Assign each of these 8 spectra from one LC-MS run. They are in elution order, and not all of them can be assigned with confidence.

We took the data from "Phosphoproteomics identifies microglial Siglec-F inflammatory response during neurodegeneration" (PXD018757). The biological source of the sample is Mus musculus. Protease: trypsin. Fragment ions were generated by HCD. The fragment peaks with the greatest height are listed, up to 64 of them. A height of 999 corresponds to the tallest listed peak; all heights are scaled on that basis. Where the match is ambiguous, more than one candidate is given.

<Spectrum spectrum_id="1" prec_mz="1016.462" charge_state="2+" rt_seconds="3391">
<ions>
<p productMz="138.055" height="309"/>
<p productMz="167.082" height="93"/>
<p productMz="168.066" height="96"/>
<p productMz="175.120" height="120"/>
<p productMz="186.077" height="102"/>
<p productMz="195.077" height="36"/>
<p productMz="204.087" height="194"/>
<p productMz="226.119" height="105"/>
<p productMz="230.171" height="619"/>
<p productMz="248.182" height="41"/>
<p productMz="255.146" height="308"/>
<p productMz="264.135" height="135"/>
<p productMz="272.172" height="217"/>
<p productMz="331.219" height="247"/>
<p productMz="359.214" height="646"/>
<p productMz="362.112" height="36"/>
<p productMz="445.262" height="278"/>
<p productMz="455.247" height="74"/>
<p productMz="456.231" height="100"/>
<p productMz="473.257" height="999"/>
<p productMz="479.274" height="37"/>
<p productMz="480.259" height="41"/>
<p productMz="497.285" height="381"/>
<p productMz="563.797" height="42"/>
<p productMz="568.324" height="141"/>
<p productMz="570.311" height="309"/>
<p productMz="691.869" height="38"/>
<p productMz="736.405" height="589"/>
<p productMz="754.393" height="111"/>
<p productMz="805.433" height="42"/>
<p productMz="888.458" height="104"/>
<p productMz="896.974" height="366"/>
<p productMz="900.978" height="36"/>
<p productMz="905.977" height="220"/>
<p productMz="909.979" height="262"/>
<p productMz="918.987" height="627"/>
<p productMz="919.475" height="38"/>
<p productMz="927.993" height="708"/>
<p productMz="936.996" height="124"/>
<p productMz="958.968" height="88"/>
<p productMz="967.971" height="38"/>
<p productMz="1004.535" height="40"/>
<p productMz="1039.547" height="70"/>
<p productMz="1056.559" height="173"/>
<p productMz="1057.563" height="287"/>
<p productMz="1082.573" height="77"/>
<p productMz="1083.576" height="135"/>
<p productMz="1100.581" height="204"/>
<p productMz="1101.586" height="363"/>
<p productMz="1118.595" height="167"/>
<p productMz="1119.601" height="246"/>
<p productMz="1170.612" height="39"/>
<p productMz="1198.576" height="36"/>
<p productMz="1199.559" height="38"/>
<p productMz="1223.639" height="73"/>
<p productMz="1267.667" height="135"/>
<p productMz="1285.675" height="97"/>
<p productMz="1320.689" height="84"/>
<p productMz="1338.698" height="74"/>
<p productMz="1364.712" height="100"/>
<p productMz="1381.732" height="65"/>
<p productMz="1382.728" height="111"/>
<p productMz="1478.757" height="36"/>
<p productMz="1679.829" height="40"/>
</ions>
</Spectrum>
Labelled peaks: 175.120 y1 | 272.172 y2 | 497.285 y4 | 568.324 y5 | 1198.576 y11 | 359.214 b1 | 473.257 b2 | 570.311 b3 | 255.146 y2-NH3 | 479.274 y4-H2O | 480.259 y4-NH3 | 805.433 y8-H3PO4 | 1100.581 y11-H3PO4 | 455.247 b2-H2O | 456.231 b2-NH3 | 331.219 a1 | 445.262 a2 | 226.119 internal PQ | 362.112 internal PPS(ph) | 230.171 intact tag
Peptide: (tmt)-ENPPS(ph)PPTS(ph)PAAPQPR, probable, 95%
Calculated mass: 2030.9067 Da; Organism: Mus musculus; Neutral mass: 2030.909 Da

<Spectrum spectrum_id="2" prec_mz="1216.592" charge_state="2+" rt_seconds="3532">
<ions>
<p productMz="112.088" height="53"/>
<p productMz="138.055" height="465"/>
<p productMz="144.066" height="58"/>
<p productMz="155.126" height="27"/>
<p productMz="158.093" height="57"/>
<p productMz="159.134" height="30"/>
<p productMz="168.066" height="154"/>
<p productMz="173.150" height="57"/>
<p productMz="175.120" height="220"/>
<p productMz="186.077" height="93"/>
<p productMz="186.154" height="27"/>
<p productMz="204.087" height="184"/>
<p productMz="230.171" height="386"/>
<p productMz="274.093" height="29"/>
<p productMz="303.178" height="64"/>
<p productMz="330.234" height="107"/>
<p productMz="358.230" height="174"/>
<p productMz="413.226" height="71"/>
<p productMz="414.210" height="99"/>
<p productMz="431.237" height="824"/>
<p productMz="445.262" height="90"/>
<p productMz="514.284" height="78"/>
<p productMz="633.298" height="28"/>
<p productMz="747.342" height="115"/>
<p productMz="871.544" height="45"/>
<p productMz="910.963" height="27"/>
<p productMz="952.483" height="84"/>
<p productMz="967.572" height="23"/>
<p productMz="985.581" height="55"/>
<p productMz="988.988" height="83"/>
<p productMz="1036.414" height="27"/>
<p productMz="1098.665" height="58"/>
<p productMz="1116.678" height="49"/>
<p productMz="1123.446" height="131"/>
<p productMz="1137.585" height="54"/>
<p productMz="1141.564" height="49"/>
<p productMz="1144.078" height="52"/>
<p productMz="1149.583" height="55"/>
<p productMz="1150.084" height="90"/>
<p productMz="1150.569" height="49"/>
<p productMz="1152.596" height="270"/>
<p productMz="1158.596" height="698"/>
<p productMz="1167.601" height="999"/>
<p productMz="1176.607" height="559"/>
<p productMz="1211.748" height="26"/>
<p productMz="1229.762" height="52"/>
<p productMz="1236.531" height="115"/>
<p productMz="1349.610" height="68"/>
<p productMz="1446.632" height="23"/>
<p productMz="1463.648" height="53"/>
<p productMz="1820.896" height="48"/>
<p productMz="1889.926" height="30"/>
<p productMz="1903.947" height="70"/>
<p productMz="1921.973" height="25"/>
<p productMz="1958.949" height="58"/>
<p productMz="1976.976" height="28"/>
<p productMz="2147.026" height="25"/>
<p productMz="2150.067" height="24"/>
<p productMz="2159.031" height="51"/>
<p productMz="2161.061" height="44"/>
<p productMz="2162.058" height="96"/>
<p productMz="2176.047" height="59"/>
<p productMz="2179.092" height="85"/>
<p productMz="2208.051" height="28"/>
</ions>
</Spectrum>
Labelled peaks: 175.120 y1 | 303.178 y3 | 431.237 y4 | 633.298 y6 | 747.342 y7 | 1036.414 y9 | 1123.446 y10 | 1236.531 y11 | 1349.610 y12 | 1463.648 y13 | 910.963 y14^2 | 358.230 b1 | 445.262 b2 | 158.093 y1-NH3 | 413.226 y4-H2O | 414.210 y4-NH3 | 1446.632 y13-NH3 | 1889.926 y15-H3PO4 | 1976.976 y16-H3PO4 | 988.988 y16-H3PO4^2 | 514.284 b3-H3PO4 | 871.544 b4-H3PO4 | 985.581 b5-H3PO4 | 1098.665 b6-H3PO4 | 1211.748 b7-H3PO4 | 330.234 a1 | 1167.601 p-H3PO4^2 | 112.088 imm R-NH3 | 230.171 intact tag
Peptide: (tmt)-QSS(ph)K(tmt)NLLSC(cam)ENSDQGAR, secure, 98%
Calculated mass: 2431.1568 Da; Organism: Mus musculus; Neutral mass: 2431.169 Da

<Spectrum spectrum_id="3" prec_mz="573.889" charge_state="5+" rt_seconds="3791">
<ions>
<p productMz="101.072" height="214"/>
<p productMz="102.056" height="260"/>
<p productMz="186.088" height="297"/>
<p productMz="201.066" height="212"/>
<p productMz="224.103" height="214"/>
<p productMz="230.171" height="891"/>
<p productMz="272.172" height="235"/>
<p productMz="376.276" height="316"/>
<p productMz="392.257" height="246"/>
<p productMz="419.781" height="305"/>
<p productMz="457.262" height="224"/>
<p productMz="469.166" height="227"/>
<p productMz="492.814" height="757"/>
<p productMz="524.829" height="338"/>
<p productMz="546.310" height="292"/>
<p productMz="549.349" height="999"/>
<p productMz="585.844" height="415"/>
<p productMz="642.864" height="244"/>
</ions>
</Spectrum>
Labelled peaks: 376.276 y1 | 492.814 y7^2 | 585.844 y9^2 | 642.864 y10^2 | 546.310 b4 | 457.262 b3-H2O | 101.072 imm Q | 102.056 imm E | 230.171 intact tag
Peptide: (tmt)-ASSATDGQLAS(ph)PGENGEVRPGQAK(tmt), uncertain, 45%; (tmt)-ASSAT(ph)DGQLASPGENGEVRPGQAK(tmt), outside chance, 10%; another sequence or form, uncertain, 45%
The site of the modification is ambiguous.
Neutral mass: 2864.409 Da

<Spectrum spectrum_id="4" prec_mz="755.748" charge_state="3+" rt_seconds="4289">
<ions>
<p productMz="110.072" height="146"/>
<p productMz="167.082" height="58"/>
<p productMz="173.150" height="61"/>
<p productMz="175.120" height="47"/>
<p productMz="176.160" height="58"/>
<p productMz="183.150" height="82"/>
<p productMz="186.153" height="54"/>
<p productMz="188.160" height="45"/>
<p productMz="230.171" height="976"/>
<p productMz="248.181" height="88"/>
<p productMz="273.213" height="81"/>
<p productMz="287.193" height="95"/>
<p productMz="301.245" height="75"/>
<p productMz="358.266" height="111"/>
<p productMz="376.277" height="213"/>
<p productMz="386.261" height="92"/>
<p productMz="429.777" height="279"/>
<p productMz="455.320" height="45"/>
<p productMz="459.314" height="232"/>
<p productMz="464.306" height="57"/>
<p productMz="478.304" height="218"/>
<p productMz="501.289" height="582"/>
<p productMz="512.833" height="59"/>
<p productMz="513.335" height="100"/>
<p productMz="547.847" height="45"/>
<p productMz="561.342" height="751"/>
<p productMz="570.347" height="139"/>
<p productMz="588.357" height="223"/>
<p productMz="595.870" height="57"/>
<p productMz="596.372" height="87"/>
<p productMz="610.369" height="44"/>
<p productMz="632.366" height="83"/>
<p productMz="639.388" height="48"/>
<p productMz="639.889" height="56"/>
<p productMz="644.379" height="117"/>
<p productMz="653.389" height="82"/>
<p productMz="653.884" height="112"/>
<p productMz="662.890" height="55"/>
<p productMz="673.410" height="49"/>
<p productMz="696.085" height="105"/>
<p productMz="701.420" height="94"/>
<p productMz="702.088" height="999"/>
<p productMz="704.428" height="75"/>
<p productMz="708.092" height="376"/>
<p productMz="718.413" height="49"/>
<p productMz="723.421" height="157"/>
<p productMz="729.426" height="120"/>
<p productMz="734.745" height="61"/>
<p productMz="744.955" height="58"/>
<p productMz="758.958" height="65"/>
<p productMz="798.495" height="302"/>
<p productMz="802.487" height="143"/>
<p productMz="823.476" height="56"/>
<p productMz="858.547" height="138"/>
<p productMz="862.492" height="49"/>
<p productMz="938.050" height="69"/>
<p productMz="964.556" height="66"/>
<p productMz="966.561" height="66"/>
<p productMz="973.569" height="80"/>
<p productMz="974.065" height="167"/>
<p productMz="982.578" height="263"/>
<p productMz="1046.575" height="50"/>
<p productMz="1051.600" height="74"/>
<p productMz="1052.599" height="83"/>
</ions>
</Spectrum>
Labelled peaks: 376.277 y1 | 862.492 y5 | 1046.575 y7 | 287.193 b1 | 386.261 b2 | 501.289 b3 | 858.547 b4 | 429.777 b4^2 | 478.304 b5^2 | 459.314 y2-CH4SO | 588.357 y3-CH4SO | 798.495 y5-CH4SO | 982.578 y7-CH4SO | 561.342 b7-H3PO4^2 | 653.389 b9-H3PO4^2 | 358.266 a2 | 570.347 internal DK(tmt)P | 230.171 intact tag
Peptide: (tmt)-GVDK(tmt)PPS(ph)PSPIEM(ox)K(tmt), probable, 90%; (tmt)-GVDK(tmt)PPSPS(ph)PIEM(ox)K(tmt), outside chance, 5%
The site of the modification is ambiguous.
Calculated mass: 2264.2096 Da; Organism: Mus musculus; Neutral mass: 2264.222 Da

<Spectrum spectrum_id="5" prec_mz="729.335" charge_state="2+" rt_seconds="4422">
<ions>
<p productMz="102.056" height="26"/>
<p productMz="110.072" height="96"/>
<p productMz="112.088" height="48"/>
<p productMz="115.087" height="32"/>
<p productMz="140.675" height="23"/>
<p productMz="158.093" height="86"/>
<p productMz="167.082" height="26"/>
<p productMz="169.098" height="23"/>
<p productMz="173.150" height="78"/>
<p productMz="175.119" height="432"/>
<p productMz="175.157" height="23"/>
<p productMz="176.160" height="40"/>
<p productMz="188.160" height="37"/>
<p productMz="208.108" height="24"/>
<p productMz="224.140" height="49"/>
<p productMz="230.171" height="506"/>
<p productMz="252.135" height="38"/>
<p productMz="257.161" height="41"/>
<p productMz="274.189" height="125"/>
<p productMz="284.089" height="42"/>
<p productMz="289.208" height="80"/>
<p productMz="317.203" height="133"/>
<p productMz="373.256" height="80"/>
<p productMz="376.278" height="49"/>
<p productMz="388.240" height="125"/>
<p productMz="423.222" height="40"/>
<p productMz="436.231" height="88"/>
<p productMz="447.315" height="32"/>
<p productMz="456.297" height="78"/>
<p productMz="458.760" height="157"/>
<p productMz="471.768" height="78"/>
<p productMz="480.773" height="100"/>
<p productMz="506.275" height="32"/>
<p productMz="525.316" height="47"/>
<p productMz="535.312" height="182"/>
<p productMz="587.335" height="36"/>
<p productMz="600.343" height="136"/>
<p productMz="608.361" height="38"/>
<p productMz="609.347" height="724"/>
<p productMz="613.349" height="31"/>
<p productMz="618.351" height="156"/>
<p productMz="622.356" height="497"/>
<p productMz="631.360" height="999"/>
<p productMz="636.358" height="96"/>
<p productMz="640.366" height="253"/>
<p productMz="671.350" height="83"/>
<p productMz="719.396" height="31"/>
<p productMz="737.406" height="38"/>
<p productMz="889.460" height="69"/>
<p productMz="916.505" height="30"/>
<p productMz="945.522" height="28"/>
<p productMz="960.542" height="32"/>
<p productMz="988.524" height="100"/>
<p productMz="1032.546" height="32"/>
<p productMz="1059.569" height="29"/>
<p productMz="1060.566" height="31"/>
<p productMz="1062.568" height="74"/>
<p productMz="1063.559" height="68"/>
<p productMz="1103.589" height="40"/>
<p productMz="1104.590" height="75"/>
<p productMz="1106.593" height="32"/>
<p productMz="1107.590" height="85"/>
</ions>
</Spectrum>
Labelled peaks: 175.119 y1 | 274.189 y2 | 373.256 y3 | 317.203 b1 | 388.240 b2 | 535.312 b3 | 636.358 b4 | 737.406 b5 | 158.093 y1-NH3 | 257.161 y2-NH3 | 456.297 y4-H3PO4 | 618.351 b4-H2O | 719.396 b5-H2O | 289.208 a1 | 608.361 a4 | 112.088 imm R-NH3 | 230.171 intact tag
Peptide: (tmt)-SAFTTS(ph)T(ph)VVR, probable, 95%
Calculated mass: 1456.6567 Da; Organism: Mus musculus; Neutral mass: 1456.655 Da

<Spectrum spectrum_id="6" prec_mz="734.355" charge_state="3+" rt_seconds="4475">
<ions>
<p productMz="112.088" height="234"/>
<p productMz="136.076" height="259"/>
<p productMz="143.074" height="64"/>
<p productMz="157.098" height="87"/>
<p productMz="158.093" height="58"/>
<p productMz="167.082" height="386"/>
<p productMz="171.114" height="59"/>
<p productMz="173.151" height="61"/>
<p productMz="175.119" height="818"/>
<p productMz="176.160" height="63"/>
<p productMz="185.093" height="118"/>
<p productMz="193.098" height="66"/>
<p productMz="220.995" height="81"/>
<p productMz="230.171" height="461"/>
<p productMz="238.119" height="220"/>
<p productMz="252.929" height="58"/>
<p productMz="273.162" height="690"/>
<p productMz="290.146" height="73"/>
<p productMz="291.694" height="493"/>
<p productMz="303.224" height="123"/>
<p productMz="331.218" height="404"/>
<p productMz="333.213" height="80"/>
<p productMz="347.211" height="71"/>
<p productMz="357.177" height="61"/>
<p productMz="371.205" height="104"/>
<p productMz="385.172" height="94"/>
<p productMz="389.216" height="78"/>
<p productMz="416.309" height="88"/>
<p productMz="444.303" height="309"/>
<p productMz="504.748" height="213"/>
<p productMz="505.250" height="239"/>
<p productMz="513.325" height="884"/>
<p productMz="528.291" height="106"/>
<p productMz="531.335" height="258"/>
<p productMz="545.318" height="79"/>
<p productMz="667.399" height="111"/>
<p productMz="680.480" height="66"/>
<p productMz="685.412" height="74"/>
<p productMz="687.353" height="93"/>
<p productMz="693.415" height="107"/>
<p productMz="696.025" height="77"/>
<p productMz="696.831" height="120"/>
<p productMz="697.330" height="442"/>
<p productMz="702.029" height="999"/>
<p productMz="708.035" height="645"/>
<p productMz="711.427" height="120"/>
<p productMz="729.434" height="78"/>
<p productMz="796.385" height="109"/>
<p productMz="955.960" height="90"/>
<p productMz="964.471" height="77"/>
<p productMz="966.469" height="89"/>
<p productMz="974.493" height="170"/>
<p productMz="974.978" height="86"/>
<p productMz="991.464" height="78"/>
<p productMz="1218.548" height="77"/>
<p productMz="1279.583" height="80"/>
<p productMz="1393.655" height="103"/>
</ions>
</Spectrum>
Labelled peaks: 175.119 y1 | 290.146 y2 | 545.318 y4 | 273.162 y4^2 | 504.748 y8^2 | 696.831 y12^2 | 331.218 b1 | 444.303 b2 | 531.335 b3 | 158.093 y1-NH3 | 528.291 y4-NH3 | 991.464 y8-NH3 | 513.325 b3-H2O | 711.427 b5-H3PO4 | 303.224 a1 | 416.309 a2 | 157.098 internal SP-CO | 167.082 internal SP-H2O | 185.093 internal SP | 371.205 internal DVR | 385.172 internal PSAE | 112.088 imm R-NH3 | 136.076 imm Y | 230.171 intact tag | 505.250 y8^2 iso1
Peptide: (tmt)-TLSPT(ph)PSAEGYQDVRDR, probable, 85%; (tmt)-TLSPTPS(ph)AEGYQDVRDR, outside chance, 10%; (tmt)-TLS(ph)PTPSAEGYQDVRDR, outside chance, 5%
The site of the modification is ambiguous.
Calculated mass: 2200.0364 Da; Organism: Mus musculus; Neutral mass: 2200.043 Da

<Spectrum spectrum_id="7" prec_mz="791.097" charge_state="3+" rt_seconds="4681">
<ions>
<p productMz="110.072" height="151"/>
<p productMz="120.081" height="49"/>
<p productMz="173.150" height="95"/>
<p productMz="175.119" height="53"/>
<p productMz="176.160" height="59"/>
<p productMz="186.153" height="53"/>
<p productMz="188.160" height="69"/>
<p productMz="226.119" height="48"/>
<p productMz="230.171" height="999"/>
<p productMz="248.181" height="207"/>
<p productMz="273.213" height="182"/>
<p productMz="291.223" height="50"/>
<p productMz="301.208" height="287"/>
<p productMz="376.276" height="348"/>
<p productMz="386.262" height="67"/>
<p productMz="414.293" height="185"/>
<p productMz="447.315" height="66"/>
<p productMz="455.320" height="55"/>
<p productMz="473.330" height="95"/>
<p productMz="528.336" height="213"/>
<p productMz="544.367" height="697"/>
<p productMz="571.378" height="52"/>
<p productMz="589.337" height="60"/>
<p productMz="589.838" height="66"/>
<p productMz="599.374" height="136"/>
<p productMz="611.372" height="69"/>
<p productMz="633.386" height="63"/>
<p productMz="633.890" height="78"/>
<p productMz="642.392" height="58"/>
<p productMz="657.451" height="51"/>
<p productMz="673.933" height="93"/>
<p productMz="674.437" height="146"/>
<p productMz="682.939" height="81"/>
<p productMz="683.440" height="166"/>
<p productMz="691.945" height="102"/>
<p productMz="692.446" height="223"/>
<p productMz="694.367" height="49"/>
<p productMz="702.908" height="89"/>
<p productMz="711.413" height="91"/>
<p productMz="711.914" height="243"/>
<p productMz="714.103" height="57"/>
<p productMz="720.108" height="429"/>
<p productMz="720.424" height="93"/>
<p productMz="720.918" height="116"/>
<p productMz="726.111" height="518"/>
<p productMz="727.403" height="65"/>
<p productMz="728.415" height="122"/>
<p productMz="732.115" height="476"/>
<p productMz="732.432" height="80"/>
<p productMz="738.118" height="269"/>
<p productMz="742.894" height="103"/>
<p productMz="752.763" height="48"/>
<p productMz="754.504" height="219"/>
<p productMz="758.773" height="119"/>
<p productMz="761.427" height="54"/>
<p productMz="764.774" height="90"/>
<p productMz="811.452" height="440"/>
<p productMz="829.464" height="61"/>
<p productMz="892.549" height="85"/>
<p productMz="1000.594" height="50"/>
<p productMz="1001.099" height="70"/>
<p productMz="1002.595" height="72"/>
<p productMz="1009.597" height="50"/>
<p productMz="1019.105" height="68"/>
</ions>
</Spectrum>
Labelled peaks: 376.276 y1 | 447.315 y2 | 544.367 y3 | 657.451 y4 | 754.504 y5 | 301.208 b1 | 414.293 b2 | 528.336 b3 | 599.374 b4 | 728.415 b5 | 682.939 y9-H3PO4^2 | 811.452 b6-H3PO4 | 633.386 b8-H3PO4^2 | 273.213 a1 | 571.378 a4 | 230.171 intact tag | 633.890 b8-H3PO4^2 iso1
Peptide: (tmt)-ALNAET(ph)PK(tmt)SS(ph)PLPAK(tmt), favoured, 65%; (tmt)-ALNAETPK(tmt)S(ph)S(ph)PLPAK(tmt), outside chance, 25%; (tmt)-ALNAET(ph)PK(tmt)S(ph)SPLPAK(tmt), outside chance, 10%
The site of the modification is ambiguous.
Organism: Mus musculus; Neutral mass: 2370.269 Da

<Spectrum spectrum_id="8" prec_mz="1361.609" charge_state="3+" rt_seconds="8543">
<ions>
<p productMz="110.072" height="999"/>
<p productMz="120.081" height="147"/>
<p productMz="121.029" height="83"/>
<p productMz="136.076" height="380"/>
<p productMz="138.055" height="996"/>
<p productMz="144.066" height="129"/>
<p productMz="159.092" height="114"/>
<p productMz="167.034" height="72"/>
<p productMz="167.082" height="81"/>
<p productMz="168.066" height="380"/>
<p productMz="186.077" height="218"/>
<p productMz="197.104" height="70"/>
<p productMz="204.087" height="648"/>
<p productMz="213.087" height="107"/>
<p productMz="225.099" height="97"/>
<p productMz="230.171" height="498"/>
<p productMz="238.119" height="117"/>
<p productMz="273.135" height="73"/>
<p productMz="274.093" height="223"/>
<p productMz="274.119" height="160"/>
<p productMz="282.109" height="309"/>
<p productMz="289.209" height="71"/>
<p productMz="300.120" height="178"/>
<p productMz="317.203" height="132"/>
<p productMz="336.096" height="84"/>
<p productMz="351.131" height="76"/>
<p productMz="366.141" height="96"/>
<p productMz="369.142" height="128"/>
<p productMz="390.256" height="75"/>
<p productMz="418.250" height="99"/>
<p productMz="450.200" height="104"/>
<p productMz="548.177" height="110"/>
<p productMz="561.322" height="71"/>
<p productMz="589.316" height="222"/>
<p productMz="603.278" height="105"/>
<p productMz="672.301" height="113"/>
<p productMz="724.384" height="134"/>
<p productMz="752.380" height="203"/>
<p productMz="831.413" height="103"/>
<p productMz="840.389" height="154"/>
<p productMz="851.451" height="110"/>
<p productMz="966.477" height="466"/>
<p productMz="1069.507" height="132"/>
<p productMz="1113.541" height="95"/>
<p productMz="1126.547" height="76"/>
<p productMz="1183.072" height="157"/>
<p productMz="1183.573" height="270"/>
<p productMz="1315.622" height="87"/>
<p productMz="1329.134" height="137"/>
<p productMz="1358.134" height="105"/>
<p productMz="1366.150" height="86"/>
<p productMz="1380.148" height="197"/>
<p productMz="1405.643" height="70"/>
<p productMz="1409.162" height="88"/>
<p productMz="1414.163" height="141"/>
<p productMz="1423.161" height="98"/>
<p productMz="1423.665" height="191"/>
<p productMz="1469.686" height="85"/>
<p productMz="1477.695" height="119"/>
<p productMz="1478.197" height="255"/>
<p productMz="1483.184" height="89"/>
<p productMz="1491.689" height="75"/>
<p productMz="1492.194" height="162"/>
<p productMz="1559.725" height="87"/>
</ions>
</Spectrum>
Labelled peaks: 603.278 y5 | 317.203 b1 | 418.250 b2 | 589.316 b4 | 752.380 b5 | 851.451 b6 | 966.477 b7 | 1113.541 b8 | 831.413 b13^2 | 1069.507 b17^2 | 1183.072 b19^2 | 1329.134 b21^2 | 1423.161 b23^2 | 1491.689 b24^2 | 672.301 y6-H3PO4 | 840.389 y8-H3PO4 | 1414.163 b23-H2O^2 | 1483.184 b24-NH3^2 | 289.209 a1 | 390.256 a2 | 561.322 a4 | 724.384 a5 | 282.109 internal PDS-H2O | 300.120 internal PDS | 336.096 internal PAS(ph) | 548.177 internal PAS(ph)PD | 110.072 imm H | 120.081 imm F | 136.076 imm Y | 159.092 imm W | 230.171 intact tag | 1183.573 b19^2 iso1 | 1423.665 b23^2 iso1 | 1492.194 b24^2 iso1
Peptide: (tmt)-STGNYVDFYSAARPYSELNYETSHYPAS(ph)PDSWV, probable, 95%
Calculated mass: 4081.7887 Da; Organism: Mus musculus; Neutral mass: 4081.805 Da